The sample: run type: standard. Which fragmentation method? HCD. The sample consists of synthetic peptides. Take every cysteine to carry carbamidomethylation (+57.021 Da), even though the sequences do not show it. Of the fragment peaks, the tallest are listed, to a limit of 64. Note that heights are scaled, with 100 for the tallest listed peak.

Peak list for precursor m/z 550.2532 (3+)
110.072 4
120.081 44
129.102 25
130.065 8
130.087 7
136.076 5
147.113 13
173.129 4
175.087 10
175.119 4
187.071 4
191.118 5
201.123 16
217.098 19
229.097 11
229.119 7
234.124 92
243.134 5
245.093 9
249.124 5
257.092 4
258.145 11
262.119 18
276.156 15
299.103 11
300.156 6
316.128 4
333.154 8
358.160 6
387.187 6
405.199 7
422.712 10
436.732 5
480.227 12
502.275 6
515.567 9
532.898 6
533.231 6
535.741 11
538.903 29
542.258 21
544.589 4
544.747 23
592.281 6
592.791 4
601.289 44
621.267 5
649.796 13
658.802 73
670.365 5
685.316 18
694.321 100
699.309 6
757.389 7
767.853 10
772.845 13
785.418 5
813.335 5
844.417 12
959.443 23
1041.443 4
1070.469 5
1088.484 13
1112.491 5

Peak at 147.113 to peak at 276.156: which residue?
gap=129.043; residue=glutamate (E); residue mass=129.043

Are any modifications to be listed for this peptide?
No.

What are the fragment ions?
110.07 immonium H
120.08 immonium F
129.10 y_1-H2O
130.09 y_1-NH3
147.11 y_1
187.07 internal AD
201.12 internal DL-CO
229.12 internal DL
234.12 a_2
243.13 internal LE
245.09 b_2-NH3
258.15 y_2-H2O
262.12 b_2
276.16 y_2
300.16 internal ADL
316.13 b_3-NH3
333.15 b_3
358.16 internal DLE
387.19 y_3-H2O
405.20 y_3
422.71 y_7 2+
480.23 y_8 2+
535.74 y_9-H2O 2+
542.26 y_4
544.75 y_9 2+
592.28 y_10-H2O 2+
601.29 y_10 2+
649.80 y_11-H2O 2+
658.80 y_11 2+
685.32 y_12-H2O 2+
694.32 y_12 2+
757.39 y_6
767.85 y_13 2+
844.42 y_7
959.44 y_8
1070.47 y_9-H2O
1088.48 y_9

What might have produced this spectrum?
NFADLEDSSKHEEK
Match probability: 99%

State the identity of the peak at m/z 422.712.
The peak at m/z 422.712 is the ion y_7 2+, which here means the last 7 residues (SSKHEEK), charge 2+.